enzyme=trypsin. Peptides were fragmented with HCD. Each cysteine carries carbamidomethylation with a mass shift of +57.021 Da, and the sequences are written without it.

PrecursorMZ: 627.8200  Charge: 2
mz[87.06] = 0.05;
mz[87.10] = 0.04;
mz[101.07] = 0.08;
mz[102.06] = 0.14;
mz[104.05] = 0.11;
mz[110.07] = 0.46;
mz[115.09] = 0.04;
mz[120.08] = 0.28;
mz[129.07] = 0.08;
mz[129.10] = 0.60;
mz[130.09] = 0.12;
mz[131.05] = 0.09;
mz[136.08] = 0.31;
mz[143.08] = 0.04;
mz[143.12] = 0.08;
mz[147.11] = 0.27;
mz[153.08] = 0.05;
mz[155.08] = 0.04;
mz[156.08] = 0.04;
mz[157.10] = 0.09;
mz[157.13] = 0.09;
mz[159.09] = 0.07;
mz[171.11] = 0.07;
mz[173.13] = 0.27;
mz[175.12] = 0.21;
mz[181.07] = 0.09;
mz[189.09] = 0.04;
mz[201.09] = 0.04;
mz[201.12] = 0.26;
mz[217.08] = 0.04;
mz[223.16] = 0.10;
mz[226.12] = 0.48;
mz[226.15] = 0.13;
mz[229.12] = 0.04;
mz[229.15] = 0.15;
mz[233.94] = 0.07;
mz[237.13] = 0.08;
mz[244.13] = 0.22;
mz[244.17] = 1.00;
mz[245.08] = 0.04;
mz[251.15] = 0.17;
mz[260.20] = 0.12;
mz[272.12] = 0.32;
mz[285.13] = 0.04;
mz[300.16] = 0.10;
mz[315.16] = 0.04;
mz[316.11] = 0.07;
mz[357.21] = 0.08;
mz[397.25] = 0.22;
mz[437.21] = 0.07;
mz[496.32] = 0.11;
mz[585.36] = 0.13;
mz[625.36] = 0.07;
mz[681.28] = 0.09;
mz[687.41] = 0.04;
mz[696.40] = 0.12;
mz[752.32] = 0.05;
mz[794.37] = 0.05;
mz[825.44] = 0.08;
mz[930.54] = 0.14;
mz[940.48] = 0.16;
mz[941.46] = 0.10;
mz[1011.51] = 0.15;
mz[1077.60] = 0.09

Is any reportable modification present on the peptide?
Yes. Modification(s): carbamylation on the N-terminus.

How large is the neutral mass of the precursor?
Neutral mass = 2 × (m/z − 1.00728) = 1253.625 Da.

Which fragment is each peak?
147.11 y1
260.20 y2
397.25 y3
496.32 y4
625.36 y5
696.40 y6
825.44 y7
940.48 y8
1011.51 y9
131.05 b1
244.13 b2
315.16 b3
129.10 y1-18
130.09 y1-17
226.12 b2-18
300.16 internal-LAD
316.11 internal-ADE
437.21 internal-AEVH
102.06 immonium E
110.07 immonium H

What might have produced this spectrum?
(+43.01)-SLADEAEVHLK (high)